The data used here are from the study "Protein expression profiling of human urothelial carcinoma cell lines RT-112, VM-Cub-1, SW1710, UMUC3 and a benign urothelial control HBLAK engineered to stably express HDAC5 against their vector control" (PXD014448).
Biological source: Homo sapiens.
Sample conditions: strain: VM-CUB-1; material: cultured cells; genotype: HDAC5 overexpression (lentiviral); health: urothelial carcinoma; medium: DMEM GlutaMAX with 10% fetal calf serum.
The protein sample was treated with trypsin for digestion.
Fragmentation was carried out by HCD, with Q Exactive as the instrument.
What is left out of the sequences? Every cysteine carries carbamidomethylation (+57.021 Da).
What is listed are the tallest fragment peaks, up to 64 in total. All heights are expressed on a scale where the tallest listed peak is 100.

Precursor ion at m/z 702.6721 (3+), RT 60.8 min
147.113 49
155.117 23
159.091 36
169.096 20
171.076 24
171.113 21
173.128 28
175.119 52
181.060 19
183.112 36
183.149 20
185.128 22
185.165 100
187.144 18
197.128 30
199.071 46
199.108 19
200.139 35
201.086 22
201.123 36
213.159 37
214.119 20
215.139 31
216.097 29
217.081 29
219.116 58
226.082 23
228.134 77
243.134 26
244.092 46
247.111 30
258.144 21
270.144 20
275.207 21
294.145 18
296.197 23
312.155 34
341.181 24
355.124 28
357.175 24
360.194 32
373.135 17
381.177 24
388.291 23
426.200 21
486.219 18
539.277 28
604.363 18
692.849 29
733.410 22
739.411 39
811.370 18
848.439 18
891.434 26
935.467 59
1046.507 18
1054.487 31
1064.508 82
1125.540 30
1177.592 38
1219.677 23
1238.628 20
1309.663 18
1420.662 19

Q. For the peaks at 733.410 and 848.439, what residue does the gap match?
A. The spacing of 115.029 matches aspartate (D), whose residue mass is 115.027.

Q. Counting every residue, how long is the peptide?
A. Length: 18 residues.

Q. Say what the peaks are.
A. {"147.113": "y1 +K", "275.207": "y2 +K", "388.291": "y3 +L", "604.363": "y5 +SE", "733.410": "y6 +E", "848.439": "y7 +D", "935.467": "y8 +S", "1064.508": "y9 +E", "1177.592": "y10 +I", "217.081": "b2 +ES", "1046.507": "y9-H2O", "199.071": "b2-H2O", "312.155": "b3-H2O", "426.200": "b4-H2O", "539.277": "b5-H2O", "355.124": "EDQ-H2O internal", "357.175": "NLE internal", "373.135": "EDQ internal", "486.219": "LEDQ internal"}

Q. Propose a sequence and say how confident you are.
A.
1. ESLNLEDQIESDESELKK [near certain, 99%]